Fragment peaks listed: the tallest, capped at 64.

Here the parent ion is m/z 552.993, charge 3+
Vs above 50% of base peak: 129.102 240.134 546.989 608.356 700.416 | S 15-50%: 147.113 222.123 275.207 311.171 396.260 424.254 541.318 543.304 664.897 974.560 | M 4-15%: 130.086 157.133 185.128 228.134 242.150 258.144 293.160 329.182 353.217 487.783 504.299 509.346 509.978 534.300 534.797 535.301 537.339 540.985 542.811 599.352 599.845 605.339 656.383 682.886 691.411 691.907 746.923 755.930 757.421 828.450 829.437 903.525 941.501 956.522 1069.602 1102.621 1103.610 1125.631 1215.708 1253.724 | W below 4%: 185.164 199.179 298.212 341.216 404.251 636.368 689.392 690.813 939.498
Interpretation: EKAILQATLREEKK (0.99)
Backbone bonds with an ion: 11 of 13
Source protein: Aminoacyl tRNA synthase complex-interacting multifunctional protein 1 (AIMP1, Q12904)
Residues: 34-47
Species: Homo sapiens
Precursor neutral mass: 1655.957 Da
Order not fixed by the main ion series: T8-L9, R10-E11
Fragment assignments:
y1-H2O	129.102
y1-NH3	130.086
y1	147.113
internal-AI-CO	157.133
internal-AI	185.128
b2-H2O	240.134
internal-LQ	242.150
b2	258.144
y2	275.207
internal-AIL	298.212
b3-H2O	311.171
b3	329.182
y3	404.251
b4-H2O	424.254
y8^2+	487.783
y13^3+	509.978
b5-H2O	537.339
y9-H2O^2+	542.811
y9-NH3^2+	543.304
precursor-H2O^3+	546.989
y10-H2O^2+	599.352
y10-NH3^2+	599.845
y10^2+	608.356
y11-NH3^2+	656.383
y11^2+	664.897
b12-H2O^2+	682.886
y5	689.392
y12-H2O^2+	691.411
y12-NH3^2+	691.907
y12^2+	700.416
b13-H2O^2+	746.923
b13^2+	755.930
y7	903.525
y8	974.560
y9	1102.621
y10	1215.708
b11	1253.724

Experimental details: The sample was prepared from Homo sapiens. Digested with trypsin. Fragmentation by HCD.